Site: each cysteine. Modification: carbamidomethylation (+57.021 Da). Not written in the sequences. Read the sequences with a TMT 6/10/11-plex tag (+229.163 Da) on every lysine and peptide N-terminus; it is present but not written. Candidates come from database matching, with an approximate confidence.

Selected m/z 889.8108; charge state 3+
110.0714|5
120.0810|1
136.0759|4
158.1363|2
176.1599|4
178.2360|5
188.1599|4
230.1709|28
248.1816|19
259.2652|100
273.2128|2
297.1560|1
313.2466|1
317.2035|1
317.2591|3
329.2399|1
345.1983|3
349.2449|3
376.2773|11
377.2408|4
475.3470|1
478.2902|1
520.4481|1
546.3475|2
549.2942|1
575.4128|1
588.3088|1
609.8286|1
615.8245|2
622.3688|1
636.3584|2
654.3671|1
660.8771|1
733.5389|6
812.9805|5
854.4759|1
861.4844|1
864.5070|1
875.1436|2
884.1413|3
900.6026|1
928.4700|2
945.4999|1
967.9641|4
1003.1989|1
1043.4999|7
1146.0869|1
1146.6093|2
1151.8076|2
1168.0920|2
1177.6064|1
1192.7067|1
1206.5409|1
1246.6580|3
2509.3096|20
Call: FTGTYEDYLRENTDKK
P(correct): 99%
Calculated mass: 2666.4160 Da; Intensity explained: 30%; Bonds covered: 9 of 15; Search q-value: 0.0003; Protein match: D-alanyl-D-alanine carboxypeptidase DacF (dacF, P38422); Position in protein: 195-210; Residues whose order the peaks leave open: G3-T4, Y5-E6, L9-R10, E11-D14
Explained peaks:
y1	376.2773
y2	733.5389
y6	1192.7067
y9^2+	812.9805
b1	377.2408
b2	478.2902
b4	636.3584
b6	928.4700
b7	1043.4999
b8	1206.5409
b14^2+	967.9641
b15^2+	1146.6093
y10-H2O^2+	861.4844
a1	349.2449
precursor-NH3^3+	884.1413
immonium F	120.0810
immonium Y	136.0759
intact tag	230.1709

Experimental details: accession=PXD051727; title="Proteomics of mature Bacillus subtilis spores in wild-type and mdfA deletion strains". Sample: Bacillus subtilis PY79. Sample details: strain: PY79; material: mature spores; extract: high pH reversed-phase peptide fraction; fraction: 4. Enzyme used for proteolysis: trypsin. Instrument | Orbitrap Fusion.